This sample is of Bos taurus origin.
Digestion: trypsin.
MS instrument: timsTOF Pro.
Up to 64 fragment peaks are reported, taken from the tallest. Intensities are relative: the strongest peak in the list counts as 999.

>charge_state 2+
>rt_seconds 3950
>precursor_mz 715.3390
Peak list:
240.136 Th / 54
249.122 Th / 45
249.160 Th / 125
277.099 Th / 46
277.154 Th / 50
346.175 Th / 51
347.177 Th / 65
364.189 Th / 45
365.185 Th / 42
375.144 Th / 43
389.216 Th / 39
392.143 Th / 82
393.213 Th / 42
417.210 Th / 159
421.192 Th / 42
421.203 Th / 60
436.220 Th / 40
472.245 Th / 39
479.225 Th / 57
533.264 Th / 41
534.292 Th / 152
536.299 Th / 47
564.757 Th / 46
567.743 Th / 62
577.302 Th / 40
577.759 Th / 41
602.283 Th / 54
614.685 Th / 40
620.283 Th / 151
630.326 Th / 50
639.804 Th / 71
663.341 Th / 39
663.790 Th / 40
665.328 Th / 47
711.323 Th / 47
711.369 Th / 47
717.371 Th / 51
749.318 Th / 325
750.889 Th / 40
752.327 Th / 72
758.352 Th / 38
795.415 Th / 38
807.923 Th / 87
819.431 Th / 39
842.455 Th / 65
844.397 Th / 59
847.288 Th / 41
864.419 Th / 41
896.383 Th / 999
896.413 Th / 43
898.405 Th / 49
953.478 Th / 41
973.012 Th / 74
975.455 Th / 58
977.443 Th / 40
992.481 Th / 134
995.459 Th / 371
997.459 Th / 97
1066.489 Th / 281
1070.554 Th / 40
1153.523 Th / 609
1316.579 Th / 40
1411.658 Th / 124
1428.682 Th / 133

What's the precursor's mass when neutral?
That works out to 1428.663 Da: (m/z − 1.00728) × 2.

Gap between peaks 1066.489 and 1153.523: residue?
The observed gap, 87.034, agrees with the residue mass of serine (S), 87.032.

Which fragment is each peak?
- 620.283: y5
- 749.318: y6
- 896.383: y7
- 995.459: y8
- 1066.489: y9
- 1153.523: y10
- 1316.579: y11
- 277.154: b2
- 364.189: b3
- 534.292: b5
- 375.144: y3-NH3
- 602.283: y5-H2O
- 977.443: y8-H2O
- 346.175: b3-H2O
- 417.210: b4-H2O
- 663.341: b6-H2O
- 249.160: a2
- 392.143: internal-FED
- 421.203: internal-YSAV

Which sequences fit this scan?
LYSAVFEDIC(+57.02)GR
Probability correct: 99%
Other contenders: n/a

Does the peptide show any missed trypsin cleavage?
None were missed.

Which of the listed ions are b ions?
b2, b3 and b5.

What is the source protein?
Pseudouridine 5'-phosphatase (PUDP, A0AAA9TKF0), residues 28 to 39.

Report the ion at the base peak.
m/z 896.383, ion y7, the last 7 residues (FEDICGR), charge 1+.